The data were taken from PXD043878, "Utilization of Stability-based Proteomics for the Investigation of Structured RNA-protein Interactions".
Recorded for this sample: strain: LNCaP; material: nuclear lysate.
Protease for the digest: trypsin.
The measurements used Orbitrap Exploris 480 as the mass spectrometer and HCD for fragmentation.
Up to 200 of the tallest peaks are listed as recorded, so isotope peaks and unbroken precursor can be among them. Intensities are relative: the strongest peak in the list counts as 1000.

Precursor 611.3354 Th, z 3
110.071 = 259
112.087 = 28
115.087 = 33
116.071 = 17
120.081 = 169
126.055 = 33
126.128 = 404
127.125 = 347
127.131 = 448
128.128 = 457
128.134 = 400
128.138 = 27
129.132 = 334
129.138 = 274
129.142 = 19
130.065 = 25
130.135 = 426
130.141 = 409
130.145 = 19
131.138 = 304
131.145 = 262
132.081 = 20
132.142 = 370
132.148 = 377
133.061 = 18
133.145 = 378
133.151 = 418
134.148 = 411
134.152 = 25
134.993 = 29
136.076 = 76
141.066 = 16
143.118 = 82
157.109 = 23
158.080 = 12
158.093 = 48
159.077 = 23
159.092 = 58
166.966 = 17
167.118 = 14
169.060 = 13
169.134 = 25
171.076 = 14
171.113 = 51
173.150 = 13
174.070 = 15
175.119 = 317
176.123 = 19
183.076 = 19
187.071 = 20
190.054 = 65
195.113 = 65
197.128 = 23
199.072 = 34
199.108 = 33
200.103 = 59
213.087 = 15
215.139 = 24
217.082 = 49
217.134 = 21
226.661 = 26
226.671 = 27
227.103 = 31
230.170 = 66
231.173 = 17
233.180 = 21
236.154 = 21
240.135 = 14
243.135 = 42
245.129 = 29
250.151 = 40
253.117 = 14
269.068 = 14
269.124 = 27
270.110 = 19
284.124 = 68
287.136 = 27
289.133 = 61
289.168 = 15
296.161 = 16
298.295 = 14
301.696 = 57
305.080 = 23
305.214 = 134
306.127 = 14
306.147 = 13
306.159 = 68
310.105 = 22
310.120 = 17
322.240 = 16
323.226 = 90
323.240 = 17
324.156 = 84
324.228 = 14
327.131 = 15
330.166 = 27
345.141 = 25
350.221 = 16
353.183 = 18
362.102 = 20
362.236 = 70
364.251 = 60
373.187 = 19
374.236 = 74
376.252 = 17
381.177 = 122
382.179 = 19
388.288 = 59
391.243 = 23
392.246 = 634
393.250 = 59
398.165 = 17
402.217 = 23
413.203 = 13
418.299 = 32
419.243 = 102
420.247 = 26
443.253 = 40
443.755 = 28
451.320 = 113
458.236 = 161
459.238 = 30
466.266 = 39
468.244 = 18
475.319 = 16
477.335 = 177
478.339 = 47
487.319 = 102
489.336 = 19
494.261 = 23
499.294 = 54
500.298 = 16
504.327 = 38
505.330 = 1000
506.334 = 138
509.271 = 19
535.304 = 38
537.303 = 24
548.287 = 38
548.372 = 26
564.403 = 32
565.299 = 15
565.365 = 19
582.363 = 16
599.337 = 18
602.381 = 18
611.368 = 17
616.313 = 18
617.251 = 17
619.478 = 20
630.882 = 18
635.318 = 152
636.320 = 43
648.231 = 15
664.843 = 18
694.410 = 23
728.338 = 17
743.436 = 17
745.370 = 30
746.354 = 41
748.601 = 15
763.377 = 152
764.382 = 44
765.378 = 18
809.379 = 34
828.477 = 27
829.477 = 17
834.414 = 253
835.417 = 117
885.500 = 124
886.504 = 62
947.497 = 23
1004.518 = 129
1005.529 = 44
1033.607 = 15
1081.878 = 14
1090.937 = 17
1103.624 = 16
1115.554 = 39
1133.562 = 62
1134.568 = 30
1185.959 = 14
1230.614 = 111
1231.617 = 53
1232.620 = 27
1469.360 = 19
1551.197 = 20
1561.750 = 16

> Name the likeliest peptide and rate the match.
[+304.2071]-SIPPEGLAQSELMR
Match probability: 99%
Alternative assignments: none

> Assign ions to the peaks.
175.119 → y1
306.159 → y2
419.243 → y3
548.287 → y4
635.318 → y5
763.377 → y6
834.414 → y7
947.497 → y8
1004.518 → y9
1133.562 → y10
1230.614 → y11
392.246 → b1
505.330 → b2
602.381 → b3
828.477 → b5
885.500 → b6
157.109 → y1-H2O
158.093 → y1-NH3
289.133 → y2-NH3
402.217 → y3-NH3
745.370 → y6-H2O
746.354 → y6-NH3
373.187 → y6-H2O^2+
1115.554 → y10-H2O
487.319 → b2-H2O
364.251 → a1
477.335 → a2
143.118 → int. GL-CO
159.077 → int. EG-CO
167.118 → int. PP-CO
169.060 → int. EG-H2O
171.113 → int. GL
187.071 → int. EG
195.113 → int. PP
199.072 → int. SE-H2O
199.108 → int. PE-CO
200.103 → int. AQ
215.139 → int. EL-CO
217.082 → int. SE
227.103 → int. PE
243.135 → int. EL
245.129 → int. LM
269.124 → int. AQS-H2O
284.124 → int. PEG
287.136 → int. AQS
306.147 → int. PPE-H2O
324.156 → int. PPE
327.131 → int. QSE-H2O
330.166 → int. SEL
345.141 → int. QSE
381.177 → int. PPEG
468.244 → int. PEGLA
494.261 → int. PPEGL
565.299 → int. PPEGLA
112.087 → imm(R-NH3)
305.214 → intact tag
126.128 → tag reporter
127.125 → tag reporter
127.131 → tag reporter
128.128 → tag reporter
128.134 → tag reporter
128.138 → tag reporter
129.132 → tag reporter
129.138 → tag reporter
129.142 → tag reporter
130.135 → tag reporter
130.141 → tag reporter
130.145 → tag reporter
131.138 → tag reporter
131.145 → tag reporter
132.142 → tag reporter
132.148 → tag reporter
133.145 → tag reporter
133.151 → tag reporter
134.148 → tag reporter
134.152 → tag reporter
176.123 → y1 isotope
382.179 → int. PPEG isotope
393.250 → b1 isotope
420.247 → y3 isotope
478.339 → a2 isotope
506.334 → b2 isotope
636.320 → y5 isotope
764.382 → y6 isotope
829.477 → b5 isotope
835.417 → y7 isotope
886.504 → b6 isotope
1005.529 → y9 isotope
1134.568 → y10 isotope
1231.617 → y11 isotope
1232.620 → y11 2nd isotope